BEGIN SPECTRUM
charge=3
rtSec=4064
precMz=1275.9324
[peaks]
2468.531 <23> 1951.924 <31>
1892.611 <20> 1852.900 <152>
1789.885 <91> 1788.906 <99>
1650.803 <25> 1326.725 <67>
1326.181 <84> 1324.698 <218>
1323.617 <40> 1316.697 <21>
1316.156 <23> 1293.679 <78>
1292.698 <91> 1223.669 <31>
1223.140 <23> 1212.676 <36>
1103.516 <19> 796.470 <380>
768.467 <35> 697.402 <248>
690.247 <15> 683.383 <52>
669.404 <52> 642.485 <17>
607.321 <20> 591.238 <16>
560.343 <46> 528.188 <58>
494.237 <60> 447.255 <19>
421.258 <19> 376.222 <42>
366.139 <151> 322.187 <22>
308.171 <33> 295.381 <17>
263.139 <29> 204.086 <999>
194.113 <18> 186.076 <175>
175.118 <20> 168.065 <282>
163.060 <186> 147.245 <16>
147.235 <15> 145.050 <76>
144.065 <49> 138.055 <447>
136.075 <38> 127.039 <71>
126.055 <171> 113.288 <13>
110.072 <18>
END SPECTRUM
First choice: VYIIAHVPVGYLPSSQN[+1378.4757]ITAM[+15.9949]R isolated at M+2 [90%]
PTMs: an N-glycan of composition HexNAc2Hex6 on N17 and oxidation on M21
Share of listed intensity explained: 68%
Cleavages seen: 9 of 21
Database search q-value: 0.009
Taxon: Homo sapiens
Neutral mass: 3824.775 Da (M+2 peak)
Annotated peaks:
  110.072 imm. H
  136.075 imm. Y
  138.055 HexNAc fragment
  144.065 HexNAc fragment
  168.065 HexNAc-2H2O
  175.118 y1
  186.076 HexNAc-H2O
  204.086 HexNAc
  263.139 b2
  308.171 internal AHV
  322.187 internal IAH
  366.139 HexHexNAc
  376.222 b3
  421.258 internal IAHV
  494.237 y4
  528.188 Hex2HexNAc
  560.343 b5
  607.321 y5
  669.404 a6
  697.402 b6
  796.470 b7
  1103.516 y10-17
  1212.676 b11
  1223.140 Y0^2
  1324.698 Y1^2

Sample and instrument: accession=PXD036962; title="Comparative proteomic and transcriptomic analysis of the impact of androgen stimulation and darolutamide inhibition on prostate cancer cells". The biological material was derived from Homo sapiens. Conditions of this sample: strain: VCaP; material: prostate cancer cell line. Cleavage enzyme: trypsin. Tandem mass spectra were obtained on Q Exactive Plus by means of HCD fragmentation.